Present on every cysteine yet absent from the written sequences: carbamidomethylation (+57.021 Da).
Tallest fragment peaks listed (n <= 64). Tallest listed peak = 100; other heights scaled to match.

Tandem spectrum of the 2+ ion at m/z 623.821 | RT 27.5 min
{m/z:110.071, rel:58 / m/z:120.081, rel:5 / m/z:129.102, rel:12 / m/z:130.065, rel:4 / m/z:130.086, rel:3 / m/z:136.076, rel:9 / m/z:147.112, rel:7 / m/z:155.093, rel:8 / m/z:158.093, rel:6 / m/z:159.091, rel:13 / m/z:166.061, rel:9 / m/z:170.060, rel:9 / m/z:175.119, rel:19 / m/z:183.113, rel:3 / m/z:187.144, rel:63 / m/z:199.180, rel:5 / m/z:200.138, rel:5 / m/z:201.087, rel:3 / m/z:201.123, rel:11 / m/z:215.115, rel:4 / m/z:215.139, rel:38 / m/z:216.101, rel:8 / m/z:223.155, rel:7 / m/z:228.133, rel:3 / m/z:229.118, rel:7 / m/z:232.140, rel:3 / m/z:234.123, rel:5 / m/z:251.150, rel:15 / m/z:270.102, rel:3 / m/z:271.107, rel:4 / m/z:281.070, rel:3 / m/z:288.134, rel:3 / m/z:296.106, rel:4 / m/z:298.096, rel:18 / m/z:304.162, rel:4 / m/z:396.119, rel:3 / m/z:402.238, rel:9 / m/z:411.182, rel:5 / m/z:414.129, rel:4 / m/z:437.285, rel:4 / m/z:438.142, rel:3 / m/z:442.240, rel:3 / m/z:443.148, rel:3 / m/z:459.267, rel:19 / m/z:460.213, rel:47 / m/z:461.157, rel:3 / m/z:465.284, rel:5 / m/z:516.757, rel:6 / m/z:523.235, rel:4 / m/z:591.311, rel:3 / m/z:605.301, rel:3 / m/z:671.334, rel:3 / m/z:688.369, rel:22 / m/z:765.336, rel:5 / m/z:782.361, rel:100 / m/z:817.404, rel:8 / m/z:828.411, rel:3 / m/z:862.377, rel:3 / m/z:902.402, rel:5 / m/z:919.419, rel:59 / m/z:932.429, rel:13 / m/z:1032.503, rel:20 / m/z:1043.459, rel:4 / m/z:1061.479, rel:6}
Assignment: TLIHCYGGLGR, almost certain, 99%
Elemental formula: C54H87N17O15S
Backbone bonds with an ion: 6 of 10
Residues whose order the peaks leave open: T1-L2, C5-Y6, G7-L9
Marked peaks:
imm. H	110.071
imm. Y	136.076
y1-NH3	158.093
y1	175.119
a2	187.144
y2-NH3	215.115
b2	215.139
IH-CO internal	223.155
GGL internal	228.133
y2	232.140
IH internal	251.150
HC-CO internal	270.102
HC internal	298.096
IHC internal	411.182
a4	437.285
CYGG internal	438.142
y5-NH3	442.240
y5	459.267
y8++	460.213
HCY internal	461.157
b4	465.284
y9++	516.757
y6-NH3	605.301
y7-NH3	765.336
y7	782.361
y8	919.419
y9	1032.503

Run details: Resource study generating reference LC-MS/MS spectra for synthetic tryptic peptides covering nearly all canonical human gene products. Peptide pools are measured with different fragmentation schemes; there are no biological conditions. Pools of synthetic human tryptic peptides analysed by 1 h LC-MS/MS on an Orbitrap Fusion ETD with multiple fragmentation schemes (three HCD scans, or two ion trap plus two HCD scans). Fragmentation mode: HCD. Sample: chemically synthesised peptides.